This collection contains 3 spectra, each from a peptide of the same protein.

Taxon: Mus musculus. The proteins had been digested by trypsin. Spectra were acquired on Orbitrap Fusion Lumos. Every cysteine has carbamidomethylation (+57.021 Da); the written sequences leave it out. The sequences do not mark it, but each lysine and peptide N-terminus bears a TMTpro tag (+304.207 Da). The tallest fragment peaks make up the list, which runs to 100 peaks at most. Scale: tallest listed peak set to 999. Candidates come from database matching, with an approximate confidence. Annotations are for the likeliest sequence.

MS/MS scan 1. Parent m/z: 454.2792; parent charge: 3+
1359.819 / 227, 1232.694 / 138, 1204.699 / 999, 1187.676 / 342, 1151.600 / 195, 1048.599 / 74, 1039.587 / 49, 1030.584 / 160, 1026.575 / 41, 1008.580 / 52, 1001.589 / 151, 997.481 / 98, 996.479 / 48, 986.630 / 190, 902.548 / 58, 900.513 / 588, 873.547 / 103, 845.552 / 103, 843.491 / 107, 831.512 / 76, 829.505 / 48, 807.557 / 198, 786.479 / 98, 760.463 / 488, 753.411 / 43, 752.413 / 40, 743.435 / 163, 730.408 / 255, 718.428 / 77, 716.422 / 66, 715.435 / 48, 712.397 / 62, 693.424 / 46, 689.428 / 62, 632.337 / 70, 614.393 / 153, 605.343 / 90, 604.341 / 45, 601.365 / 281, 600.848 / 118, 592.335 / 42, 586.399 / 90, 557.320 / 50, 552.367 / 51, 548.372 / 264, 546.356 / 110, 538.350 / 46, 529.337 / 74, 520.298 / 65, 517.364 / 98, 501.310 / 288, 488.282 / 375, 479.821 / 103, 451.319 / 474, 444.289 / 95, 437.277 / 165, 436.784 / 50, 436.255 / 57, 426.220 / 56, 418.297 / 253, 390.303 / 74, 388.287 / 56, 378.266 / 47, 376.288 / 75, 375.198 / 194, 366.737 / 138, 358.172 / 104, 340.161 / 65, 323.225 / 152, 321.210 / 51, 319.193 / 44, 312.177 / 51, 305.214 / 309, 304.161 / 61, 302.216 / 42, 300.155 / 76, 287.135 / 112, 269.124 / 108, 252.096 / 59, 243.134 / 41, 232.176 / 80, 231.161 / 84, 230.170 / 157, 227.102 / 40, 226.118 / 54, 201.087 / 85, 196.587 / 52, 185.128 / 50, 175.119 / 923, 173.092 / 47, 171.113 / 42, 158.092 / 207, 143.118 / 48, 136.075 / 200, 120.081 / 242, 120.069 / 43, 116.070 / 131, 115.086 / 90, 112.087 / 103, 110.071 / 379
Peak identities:
  175.119 y1
  304.161 y2
  375.198 y3
  488.282 y4
  601.365 y5
  730.408 y6
  843.491 y7
  900.513 y8
  231.161 b1²⁺
  760.463 b4
  873.547 b5
  437.277 b5²⁺
  986.630 b6
  529.337 b7²⁺
  158.092 y1-NH3
  287.135 y2-NH3
  358.172 y3-NH3
  712.397 y6-H2O
  501.310 b2-NH3
  614.393 b3-NH3
  743.435 b4-NH3
  845.552 a5
  300.155 internal GLE
  112.087 imm. R-NH3
  305.214 intact tag
Possible peptides:
1. RGLEILAER [0.99]

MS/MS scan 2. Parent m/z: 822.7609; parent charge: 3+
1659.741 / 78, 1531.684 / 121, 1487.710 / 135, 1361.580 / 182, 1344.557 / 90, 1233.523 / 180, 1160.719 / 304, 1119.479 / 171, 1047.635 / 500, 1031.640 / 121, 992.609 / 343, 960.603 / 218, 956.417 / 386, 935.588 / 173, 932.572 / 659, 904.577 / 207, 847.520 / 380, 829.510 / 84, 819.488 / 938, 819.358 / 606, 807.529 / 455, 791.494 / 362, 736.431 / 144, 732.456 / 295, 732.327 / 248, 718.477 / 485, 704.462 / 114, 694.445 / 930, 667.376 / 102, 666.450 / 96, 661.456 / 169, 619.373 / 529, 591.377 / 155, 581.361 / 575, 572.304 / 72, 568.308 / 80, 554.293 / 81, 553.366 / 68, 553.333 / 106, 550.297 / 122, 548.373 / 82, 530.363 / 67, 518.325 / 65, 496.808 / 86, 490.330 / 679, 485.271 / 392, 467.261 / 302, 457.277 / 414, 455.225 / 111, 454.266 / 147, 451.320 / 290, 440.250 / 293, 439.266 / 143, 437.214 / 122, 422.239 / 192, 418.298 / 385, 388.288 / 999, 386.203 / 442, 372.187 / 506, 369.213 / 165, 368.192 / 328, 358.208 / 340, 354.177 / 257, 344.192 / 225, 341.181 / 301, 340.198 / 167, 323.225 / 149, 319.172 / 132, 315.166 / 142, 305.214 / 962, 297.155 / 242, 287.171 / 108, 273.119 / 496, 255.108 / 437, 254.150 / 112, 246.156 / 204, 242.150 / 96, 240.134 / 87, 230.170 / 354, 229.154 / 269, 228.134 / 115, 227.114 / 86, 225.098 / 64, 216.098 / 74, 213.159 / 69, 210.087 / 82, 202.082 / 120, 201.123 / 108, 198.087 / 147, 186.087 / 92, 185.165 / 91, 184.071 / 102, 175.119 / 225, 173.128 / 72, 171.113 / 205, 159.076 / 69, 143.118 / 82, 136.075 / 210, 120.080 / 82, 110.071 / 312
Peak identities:
  175.119 y1
  246.156 y2
  732.327 y7
  819.358 y8
  956.417 y9
  1119.479 y10
  1233.523 y11
  1361.580 y12
  1531.684 y14
  1659.741 y15
  418.298 b1
  581.361 b2
  694.445 b3
  807.529 b4
  935.588 b5
  992.609 b6
  1344.557 y12-NH3
  553.366 a2
  666.450 a3
  110.071 imm. H
  136.075 imm. Y
  305.214 intact tag
Possible peptides:
1. LYLLQGIQNYHSGNGEEAR [0.99]

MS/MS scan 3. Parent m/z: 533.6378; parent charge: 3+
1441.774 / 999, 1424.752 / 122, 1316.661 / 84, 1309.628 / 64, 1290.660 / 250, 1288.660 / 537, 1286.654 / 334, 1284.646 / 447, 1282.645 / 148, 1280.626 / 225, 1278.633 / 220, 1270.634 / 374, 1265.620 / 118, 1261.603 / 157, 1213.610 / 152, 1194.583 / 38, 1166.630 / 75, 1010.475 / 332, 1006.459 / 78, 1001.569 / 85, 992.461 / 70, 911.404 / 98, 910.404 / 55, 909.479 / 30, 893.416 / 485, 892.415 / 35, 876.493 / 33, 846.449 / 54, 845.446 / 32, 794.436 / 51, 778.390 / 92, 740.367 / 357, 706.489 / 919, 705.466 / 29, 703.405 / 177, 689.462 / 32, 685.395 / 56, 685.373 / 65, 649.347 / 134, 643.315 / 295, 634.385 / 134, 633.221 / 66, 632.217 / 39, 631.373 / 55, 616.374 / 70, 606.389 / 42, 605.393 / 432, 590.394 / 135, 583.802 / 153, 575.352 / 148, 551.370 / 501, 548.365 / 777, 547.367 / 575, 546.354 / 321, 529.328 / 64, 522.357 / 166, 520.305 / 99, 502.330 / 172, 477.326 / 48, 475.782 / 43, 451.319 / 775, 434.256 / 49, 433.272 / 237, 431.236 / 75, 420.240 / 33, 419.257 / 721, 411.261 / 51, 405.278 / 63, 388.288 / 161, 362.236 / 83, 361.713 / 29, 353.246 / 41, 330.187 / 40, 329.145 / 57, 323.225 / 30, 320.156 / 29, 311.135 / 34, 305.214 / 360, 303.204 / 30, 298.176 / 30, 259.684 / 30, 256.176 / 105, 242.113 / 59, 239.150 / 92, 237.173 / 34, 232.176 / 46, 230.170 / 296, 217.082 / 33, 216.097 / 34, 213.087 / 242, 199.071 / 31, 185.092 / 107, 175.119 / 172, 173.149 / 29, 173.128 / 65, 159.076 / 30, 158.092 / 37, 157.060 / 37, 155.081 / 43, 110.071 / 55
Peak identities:
  451.319 y1
  706.489 y3
  411.261 y4²⁺
  475.782 y5²⁺
  1166.630 y7
  433.272 b1
  520.305 b2
  649.347 b3
  778.390 b4
  893.416 b5
  590.394 y2-NH3
  689.462 y3-NH3
  405.278 a1
  305.214 intact tag
Possible peptides:
1. QSEEDVRK [0.99]

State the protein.
NEDD8 ultimate buster 1 (Nub1, P54729).

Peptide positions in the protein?
QSEEDVRK (161-168), RGLEILAER (192-200), LYLLQGIQNYHSGNGEEAR (341-359).

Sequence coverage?
The covered part amounts to 36 of 614 residues (6%).